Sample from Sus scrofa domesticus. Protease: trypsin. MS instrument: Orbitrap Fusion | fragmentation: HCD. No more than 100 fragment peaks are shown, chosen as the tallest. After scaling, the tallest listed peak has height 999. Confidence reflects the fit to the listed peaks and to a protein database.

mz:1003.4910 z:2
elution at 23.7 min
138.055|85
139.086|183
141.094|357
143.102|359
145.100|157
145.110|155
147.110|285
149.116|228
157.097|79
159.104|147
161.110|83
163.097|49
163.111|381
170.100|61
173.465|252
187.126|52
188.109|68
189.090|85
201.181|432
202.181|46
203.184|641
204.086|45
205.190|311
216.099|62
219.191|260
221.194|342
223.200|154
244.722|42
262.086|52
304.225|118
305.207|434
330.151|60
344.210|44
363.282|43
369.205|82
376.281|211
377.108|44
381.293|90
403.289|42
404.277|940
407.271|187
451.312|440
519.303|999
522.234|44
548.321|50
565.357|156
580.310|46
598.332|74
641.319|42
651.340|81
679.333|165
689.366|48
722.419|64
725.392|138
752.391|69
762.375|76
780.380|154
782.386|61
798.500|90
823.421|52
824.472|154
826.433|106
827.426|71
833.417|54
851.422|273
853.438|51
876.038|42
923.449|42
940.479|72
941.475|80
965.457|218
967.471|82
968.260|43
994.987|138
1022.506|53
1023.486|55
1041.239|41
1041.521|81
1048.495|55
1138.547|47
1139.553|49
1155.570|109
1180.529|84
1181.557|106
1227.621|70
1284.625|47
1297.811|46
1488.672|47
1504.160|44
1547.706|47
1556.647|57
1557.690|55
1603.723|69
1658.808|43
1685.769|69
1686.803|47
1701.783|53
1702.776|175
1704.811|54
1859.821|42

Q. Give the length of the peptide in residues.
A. 12 residues.

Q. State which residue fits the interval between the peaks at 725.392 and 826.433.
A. The spacing comes out at 101.041. That corresponds to threonine (T), residue mass 101.048.

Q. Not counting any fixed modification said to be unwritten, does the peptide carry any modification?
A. Yes, as follows: an iTRAQ 8-plex tag on the N-terminus, carbamidomethylation on C3, carbamidomethylation on C10 and an iTRAQ 8-plex tag on K12.

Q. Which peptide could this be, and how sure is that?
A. [+304.2054]-VDC[+57.0215]TANTNTC[+57.0215]NK[+304.2054], probability 0.99

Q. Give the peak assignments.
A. 376.281 a1; 377.108 int DC[+57.0215]T; 404.277 b1; 451.312 y1; 519.303 b2; 565.357 y2; 651.340 a3; 679.333 b3; 725.392 y3; 762.375 b4-H2O; 780.380 b4; 823.421 a5; 826.433 y4; 851.422 b5; 923.449 y5-NH3; 940.479 y5; 941.475 y5 13C; 965.457 b6; 994.987 precursor-NH3++; 1041.521 y6; 1048.495 b7-H2O; 1138.547 y7-NH3; 1139.553 y7-NH3 13C; 1155.570 y7

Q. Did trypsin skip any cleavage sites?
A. Missed cleavages: none.

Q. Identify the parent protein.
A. Protein disulfide-isomerase (A0A4X1VB20), residues 255 to 266; the same sequence is also encoded elsewhere (other genes: 8).

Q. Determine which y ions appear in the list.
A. y1, y2, y3, y4, y5, y6 and y7.

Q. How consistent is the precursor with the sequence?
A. The calculated m/z equals 1003.4982; accordingly, the error equals -7.2 ppm.